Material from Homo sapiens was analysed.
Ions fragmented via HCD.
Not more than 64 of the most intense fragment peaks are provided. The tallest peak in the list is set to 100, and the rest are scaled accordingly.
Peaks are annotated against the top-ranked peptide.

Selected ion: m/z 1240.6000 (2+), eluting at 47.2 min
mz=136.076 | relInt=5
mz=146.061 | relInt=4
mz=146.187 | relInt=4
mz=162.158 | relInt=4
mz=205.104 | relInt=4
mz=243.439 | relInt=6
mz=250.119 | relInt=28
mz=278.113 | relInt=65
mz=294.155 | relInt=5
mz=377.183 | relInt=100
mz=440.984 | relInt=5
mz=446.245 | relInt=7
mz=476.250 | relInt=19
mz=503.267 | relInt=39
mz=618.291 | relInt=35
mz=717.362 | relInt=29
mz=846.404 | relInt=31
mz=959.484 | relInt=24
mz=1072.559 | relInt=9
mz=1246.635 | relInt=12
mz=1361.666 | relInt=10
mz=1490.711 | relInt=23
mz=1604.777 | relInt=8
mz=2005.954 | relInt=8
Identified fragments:
Imm-Y: 136.076
a2: 250.119
b2: 278.113
b3: 377.183
y4: 446.245
b4: 476.250
y5: 503.267
y6: 618.291
y7: 717.362
y8: 846.404
y9: 959.484
y12: 1246.635
y13: 1361.666
y14: 1490.711
Possible sequences:
1. NYVVSEGQLEDSSLLEVDGPAMK (secure, 99%)
Elemental formula: C106H170N26O40S
Monoisotopic mass: 2479.1788 Da
Precursor mass error: +2.7 ppm
Protein: CASP8 and FADD-like apoptosis regulator (CFLAR, O15519)
Position in protein: 359-381
Order taken from the database: N1-Y2, S5-L9, S12-L14, P20-K23